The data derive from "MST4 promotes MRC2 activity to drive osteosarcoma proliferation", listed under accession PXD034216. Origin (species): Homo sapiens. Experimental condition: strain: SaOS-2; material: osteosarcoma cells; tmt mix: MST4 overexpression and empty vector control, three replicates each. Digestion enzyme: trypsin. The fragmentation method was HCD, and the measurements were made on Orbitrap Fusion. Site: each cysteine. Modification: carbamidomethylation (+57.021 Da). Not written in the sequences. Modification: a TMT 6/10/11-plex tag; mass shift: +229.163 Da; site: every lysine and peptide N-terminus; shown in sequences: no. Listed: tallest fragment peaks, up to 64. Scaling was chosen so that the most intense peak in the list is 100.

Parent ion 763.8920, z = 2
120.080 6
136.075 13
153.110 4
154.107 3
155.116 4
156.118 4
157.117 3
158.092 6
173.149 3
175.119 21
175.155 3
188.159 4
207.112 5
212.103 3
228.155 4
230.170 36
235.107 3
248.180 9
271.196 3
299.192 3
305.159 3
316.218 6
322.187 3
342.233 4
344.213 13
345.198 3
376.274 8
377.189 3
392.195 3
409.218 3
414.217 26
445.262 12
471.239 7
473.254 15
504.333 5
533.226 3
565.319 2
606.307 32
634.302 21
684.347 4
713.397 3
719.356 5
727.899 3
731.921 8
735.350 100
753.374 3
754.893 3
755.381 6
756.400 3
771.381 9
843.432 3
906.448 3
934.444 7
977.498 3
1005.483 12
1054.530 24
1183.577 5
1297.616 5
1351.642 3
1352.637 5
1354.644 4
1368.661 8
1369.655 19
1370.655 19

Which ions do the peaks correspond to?
175.119: y1 +R, 322.187: y2 +F, 409.218: y3 +S, 756.400: y6 +YAI, 843.432: y7 +S, 1054.530: y9 +PN, 1183.577: y10 +E, 344.213: b1 +N, 473.254: b2 +E, 684.347: b4 +PN, 771.381: b5 +S, 934.444: b6 +Y, 1005.483: b7 +A, 158.092: y1-NH3, 305.159: y2-NH3, 392.195: y3-NH3, 753.374: b5-H2O, 316.218: a1, 445.262: a2, 906.448: a6, 754.893: parent-H2O^2, 755.381: parent-NH3^2, 120.080: imm(F), 136.075: imm(Y), 230.170: intact tag

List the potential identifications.
1. NEPNSYAISFR (0.99)

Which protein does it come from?
1-phosphatidylinositol 4,5-bisphosphate phosphodiesterase gamma-1 (PLCG1, P19174), residues 697 to 707.